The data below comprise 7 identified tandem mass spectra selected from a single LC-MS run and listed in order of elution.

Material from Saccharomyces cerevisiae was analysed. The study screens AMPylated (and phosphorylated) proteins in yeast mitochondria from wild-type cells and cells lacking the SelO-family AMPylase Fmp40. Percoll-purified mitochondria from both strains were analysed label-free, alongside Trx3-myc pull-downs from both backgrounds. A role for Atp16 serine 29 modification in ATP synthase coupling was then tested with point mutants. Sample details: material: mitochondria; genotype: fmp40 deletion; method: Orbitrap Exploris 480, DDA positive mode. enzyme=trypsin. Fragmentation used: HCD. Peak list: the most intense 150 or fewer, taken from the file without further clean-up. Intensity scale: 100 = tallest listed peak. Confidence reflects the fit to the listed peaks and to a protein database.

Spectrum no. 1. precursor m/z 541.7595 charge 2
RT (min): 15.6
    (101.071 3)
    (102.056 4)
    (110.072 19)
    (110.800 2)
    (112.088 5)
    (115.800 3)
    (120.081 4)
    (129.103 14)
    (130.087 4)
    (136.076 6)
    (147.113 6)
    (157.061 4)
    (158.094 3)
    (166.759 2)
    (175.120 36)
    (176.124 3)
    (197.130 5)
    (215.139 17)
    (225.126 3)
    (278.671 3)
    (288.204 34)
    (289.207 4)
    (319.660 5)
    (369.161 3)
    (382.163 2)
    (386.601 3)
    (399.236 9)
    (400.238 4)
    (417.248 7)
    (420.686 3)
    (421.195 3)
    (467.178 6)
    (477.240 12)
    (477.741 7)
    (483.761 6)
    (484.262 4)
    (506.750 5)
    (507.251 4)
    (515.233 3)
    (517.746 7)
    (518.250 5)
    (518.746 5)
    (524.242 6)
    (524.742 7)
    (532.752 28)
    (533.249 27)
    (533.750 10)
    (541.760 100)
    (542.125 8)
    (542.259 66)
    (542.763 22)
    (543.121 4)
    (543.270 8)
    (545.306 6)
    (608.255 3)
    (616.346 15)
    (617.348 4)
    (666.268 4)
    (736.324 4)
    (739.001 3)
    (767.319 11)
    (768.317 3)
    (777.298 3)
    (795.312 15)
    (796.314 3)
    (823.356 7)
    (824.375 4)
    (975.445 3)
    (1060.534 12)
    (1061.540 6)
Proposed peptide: EISDAQEIR, carrying a sodium ion in place of a proton (+21.982 Da) at an undetermined site
P(correct): 90%
Taxon: Saccharomyces cerevisiae
Labelled peaks:
101.071 imm(Q)
102.056 imm(E)
112.088 imm(R-NH3)
158.094 y1-NH3
175.120 y1
176.124 y1 iso1
288.204 y2
289.207 y2 iso1
399.236 y3-H2O
400.238 y3-H2O iso1
417.248 y3
467.178 b4
532.752 precursor-H2O 2+
533.249 precursor-H2O 2+ iso1
533.750 precursor-H2O 2+ iso2
541.760 precursor 2+
542.259 precursor 2+ iso1
542.763 precursor 2+ iso2
545.306 y4
616.346 y5
617.348 y5 iso1
666.268 b6
767.319 a7
768.317 a7 iso1
777.298 b7-H2O
795.312 b7
796.314 b7 iso1

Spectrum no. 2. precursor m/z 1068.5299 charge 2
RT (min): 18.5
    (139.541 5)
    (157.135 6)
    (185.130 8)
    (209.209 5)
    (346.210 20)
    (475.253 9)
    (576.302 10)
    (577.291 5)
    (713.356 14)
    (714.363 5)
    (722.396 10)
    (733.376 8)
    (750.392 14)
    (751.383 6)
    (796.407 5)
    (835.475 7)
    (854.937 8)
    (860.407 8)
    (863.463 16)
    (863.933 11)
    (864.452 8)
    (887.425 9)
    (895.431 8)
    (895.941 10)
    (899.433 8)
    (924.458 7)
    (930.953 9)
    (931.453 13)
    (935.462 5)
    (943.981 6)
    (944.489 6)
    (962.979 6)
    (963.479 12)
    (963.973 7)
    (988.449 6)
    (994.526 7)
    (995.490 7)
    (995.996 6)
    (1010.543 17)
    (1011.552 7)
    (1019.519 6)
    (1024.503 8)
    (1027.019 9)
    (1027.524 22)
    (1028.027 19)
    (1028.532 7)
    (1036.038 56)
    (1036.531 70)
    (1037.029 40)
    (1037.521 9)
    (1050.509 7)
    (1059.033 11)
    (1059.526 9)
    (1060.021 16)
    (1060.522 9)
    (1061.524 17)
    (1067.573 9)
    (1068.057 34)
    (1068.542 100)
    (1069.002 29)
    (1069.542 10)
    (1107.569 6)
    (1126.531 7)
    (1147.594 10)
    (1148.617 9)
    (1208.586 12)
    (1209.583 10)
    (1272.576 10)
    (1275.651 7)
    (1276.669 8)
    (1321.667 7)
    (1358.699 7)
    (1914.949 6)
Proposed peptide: ALLNNSHLFHQM[Oxidation]HTEAQK with an M+1 precursor
P(correct): 99%
Modified residues: oxidation on M12
Theoretical neutral mass: 2134.0378 Da
Cleavages seen: 11 of 17
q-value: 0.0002
Taxon: Saccharomyces cerevisiae
Labelled peaks:
157.135 a2
185.130 b2
346.210 y3
475.253 y4
576.302 y5
713.356 y6
714.363 y6 iso1
722.396 a7
733.376 b7-NH3
750.392 b7
835.475 a8
860.407 y7
863.463 b8
895.431 b15 2+
895.941 b15 2+ iso1
924.458 y8-CH4SO
930.953 b16 2+
931.453 b16 2+ iso1
988.449 y8
1010.543 b9
1011.552 b9 iso1
1059.033 precursor-H2O 2+
1059.526 precursor-H2O 2+ iso1
1060.021 precursor-H2O 2+ iso2
1060.522 precursor-H2O 2+ iso3
1147.594 b10
1208.586 y10-CH4SO
1209.583 y10-CH4SO iso1
1272.576 y10
1275.651 b11
1321.667 y11-CH4SO
1358.699 b12-CH4SO

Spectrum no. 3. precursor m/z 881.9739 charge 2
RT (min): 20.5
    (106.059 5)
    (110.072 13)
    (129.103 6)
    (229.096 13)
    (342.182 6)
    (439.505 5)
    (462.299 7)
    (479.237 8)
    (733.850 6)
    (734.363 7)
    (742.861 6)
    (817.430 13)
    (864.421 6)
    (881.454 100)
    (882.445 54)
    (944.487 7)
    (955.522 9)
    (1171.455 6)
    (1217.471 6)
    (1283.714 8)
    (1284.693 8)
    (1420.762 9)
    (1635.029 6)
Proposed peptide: NNLHQSIHIQDTTIK with an M+1 precursor
P(correct): 90%
Modified residues: none
Theoretical neutral mass: 1760.9169 Da
Cleavages seen: 6 of 14
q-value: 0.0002
Taxon: Saccharomyces cerevisiae
Labelled peaks:
110.072 imm(H)
129.103 y1-H2O
229.096 b2
342.182 b3
462.299 y4
479.237 b4
742.861 b13-H2O 2+
944.487 b8
955.522 y8
1283.714 y11
1420.762 y12

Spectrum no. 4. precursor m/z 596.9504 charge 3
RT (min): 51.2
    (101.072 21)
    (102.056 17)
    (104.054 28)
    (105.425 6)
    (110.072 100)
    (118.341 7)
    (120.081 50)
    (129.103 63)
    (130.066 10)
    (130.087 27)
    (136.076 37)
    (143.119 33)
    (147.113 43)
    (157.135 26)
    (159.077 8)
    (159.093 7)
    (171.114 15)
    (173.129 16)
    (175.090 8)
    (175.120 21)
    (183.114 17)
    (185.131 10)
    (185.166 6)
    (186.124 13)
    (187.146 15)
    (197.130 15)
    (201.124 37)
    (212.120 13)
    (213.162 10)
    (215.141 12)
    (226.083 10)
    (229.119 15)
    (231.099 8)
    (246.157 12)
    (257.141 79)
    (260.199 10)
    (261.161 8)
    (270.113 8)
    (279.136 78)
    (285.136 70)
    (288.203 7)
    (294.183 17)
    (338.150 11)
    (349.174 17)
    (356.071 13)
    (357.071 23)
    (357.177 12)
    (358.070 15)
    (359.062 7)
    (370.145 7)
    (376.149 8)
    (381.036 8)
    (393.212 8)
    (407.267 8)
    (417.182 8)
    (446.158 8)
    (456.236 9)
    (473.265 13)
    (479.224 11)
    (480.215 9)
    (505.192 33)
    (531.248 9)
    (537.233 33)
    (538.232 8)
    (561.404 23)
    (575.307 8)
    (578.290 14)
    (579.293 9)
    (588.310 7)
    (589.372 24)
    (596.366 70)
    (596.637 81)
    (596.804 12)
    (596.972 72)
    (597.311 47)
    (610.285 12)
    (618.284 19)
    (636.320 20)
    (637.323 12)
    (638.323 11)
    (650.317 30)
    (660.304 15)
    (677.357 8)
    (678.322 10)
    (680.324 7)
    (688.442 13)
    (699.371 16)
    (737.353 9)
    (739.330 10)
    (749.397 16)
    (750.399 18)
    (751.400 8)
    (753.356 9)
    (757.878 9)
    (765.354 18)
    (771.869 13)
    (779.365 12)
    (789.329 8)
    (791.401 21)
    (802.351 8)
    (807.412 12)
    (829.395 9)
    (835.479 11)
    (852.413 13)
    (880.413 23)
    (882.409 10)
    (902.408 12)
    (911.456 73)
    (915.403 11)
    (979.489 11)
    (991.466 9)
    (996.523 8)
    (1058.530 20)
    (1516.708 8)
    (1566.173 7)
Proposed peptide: VTSM[Oxidation]ATAMVTELGMSDK with an M+1 precursor
P(correct): 98%
Modified residues: oxidation on M4
Theoretical neutral mass: 1786.8151 Da
Cleavages seen: 10 of 16
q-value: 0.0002
Taxon: Saccharomyces cerevisiae
Labelled peaks:
102.056 imm(E)
104.054 imm(M)
129.103 y1-H2O
130.087 y1-NH3
147.113 y1
173.129 a2
175.090 y3 2+
183.114 b2-H2O
201.124 b2
349.174 y3
417.182 b4-H2O
480.215 y4
537.233 y5
538.232 y5 iso1
650.317 y6
660.304 b7-H2O
678.322 b7
779.365 y7
880.413 y8
979.489 y9
991.466 b10-H2O

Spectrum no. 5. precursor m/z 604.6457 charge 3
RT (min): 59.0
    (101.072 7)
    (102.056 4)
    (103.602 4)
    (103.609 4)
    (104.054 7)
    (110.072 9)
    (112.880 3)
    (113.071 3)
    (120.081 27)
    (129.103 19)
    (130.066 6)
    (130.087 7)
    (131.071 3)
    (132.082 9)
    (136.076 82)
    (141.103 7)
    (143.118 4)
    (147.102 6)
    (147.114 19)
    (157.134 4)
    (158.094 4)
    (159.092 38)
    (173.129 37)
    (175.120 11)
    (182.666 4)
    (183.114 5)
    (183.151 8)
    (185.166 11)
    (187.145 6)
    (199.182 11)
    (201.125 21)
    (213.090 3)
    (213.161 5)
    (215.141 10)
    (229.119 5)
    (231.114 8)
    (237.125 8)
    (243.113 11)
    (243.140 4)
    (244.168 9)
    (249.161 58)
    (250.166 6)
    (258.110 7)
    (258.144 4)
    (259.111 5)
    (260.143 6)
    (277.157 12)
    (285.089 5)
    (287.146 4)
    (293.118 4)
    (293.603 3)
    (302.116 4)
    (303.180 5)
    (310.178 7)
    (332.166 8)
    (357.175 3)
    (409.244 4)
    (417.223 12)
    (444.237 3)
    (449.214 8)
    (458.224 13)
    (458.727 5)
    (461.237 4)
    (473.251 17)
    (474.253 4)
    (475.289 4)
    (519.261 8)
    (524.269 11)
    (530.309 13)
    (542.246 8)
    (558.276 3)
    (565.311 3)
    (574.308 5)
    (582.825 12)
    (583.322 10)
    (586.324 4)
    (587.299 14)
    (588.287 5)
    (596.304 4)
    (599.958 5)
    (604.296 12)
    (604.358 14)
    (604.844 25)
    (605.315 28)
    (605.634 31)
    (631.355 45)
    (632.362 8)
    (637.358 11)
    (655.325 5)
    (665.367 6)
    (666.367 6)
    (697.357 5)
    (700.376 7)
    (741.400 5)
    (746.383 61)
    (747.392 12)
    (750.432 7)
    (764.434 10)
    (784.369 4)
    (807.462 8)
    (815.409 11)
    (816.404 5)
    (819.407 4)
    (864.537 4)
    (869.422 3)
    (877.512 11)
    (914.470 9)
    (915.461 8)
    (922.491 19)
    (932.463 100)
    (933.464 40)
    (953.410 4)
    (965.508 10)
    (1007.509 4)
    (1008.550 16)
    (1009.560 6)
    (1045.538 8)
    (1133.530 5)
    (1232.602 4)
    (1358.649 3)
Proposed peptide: LEPISDELVDINPNSR with an M+1 precursor
P(correct): 90%
Modified residues: none
Theoretical neutral mass: 1809.9109 Da
Cleavages seen: 9 of 15
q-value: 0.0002
Taxon: Saccharomyces cerevisiae
Labelled peaks:
102.056 imm(E)
158.094 y1-NH3
175.120 y1
215.141 a2
237.125 y4 2+
473.251 y4
474.253 y4 iso1
587.299 y5
655.325 b6
700.376 y6
784.369 b7
815.409 y7
914.470 y8
1358.649 y12

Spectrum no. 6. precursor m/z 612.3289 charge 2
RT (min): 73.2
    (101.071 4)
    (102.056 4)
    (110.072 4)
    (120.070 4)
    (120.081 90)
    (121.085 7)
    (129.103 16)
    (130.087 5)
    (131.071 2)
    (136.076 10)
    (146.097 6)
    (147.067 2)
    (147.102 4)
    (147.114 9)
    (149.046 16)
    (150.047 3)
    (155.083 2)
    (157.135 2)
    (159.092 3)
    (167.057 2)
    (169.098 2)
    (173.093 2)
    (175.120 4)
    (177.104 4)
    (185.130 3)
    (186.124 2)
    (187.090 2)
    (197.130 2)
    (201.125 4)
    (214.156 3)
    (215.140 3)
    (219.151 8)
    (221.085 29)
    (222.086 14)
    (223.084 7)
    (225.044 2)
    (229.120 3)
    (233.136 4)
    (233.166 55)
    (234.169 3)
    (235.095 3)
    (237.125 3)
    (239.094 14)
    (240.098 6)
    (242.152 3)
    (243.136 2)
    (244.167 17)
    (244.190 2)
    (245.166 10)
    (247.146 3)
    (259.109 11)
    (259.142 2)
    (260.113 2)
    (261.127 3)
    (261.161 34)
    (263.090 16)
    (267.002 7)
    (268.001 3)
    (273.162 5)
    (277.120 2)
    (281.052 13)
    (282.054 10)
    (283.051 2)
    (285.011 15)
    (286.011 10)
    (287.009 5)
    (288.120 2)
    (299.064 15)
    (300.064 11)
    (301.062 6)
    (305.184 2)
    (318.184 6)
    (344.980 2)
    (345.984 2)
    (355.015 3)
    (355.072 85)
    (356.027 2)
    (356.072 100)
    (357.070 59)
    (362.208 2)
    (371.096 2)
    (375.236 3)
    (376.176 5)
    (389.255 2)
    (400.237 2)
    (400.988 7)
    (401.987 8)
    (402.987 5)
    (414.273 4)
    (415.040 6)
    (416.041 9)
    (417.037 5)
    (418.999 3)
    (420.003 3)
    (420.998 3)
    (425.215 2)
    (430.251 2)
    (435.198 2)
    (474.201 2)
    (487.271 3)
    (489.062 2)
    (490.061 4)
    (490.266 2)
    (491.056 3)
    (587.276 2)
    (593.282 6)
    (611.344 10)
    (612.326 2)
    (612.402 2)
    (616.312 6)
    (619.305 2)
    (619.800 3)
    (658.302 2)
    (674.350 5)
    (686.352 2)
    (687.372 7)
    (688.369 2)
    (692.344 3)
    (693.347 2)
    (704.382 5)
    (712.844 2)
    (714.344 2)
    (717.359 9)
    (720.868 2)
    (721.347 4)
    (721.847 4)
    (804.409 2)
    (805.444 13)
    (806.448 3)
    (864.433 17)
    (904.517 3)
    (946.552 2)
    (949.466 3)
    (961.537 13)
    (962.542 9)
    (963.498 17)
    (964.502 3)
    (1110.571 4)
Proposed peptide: LFVFTEGWPK
P(correct): 99%
Modified residues: none
Theoretical neutral mass: 1222.6386 Da
Cleavages seen: 9 of 9
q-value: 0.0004
Taxon: Saccharomyces cerevisiae
Labelled peaks:
102.056 imm(E)
120.081 imm(F)
121.085 imm(F) iso1
129.103 y1-H2O
130.087 y1-NH3
147.114 y1
159.092 imm(W)
233.166 a2
234.169 a2 iso1
244.167 y2
261.161 b2
288.120 int. TEG
430.251 y3
474.201 int. TEGW
487.271 y4
612.326 precursor 2+
616.312 y5
717.359 y6
864.433 y7
963.498 y8
964.502 y8 iso1
1110.571 y9

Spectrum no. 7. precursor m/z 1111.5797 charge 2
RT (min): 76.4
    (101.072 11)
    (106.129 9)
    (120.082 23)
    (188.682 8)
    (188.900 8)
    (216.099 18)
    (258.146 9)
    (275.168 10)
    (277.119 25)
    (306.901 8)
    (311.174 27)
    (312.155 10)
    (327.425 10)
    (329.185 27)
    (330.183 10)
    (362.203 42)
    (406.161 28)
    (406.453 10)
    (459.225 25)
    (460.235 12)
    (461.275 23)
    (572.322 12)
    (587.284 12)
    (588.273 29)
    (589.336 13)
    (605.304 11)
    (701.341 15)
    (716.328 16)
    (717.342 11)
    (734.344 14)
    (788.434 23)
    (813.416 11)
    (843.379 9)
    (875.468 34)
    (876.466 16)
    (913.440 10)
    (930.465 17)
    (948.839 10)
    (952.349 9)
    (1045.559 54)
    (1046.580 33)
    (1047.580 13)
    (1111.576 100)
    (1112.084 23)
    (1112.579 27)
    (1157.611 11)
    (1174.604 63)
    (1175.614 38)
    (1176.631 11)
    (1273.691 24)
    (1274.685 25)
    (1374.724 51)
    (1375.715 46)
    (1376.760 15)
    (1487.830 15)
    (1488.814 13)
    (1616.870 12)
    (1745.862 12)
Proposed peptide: QSIFEEITVEGLSAQQVSQK with an M+1 precursor
P(correct): 99%
Modified residues: none
Theoretical neutral mass: 2220.1274 Da
Cleavages seen: 15 of 19
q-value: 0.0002
Taxon: Saccharomyces cerevisiae
Labelled peaks:
101.072 a1
120.082 imm(F)
216.099 b2
258.146 y2-NH3
275.168 y2
277.119 int. FE
311.174 b3-H2O
312.155 b3-NH3
329.185 b3
362.203 y3
406.161 int. FEE
459.225 b4-NH3
461.275 y4
587.284 b5-H2O
588.273 b5-NH3
589.336 y5
605.304 b5
716.328 b6-H2O
734.344 b6
788.434 y7
875.468 y8
876.466 y8 iso1
930.465 b8-H2O
1045.559 y10
1157.611 y11-NH3
1174.604 y11
1175.614 y11 iso1
1273.691 y12
1274.685 y12 iso1
1374.724 y13
1487.830 y14
1616.870 y15
1745.862 y16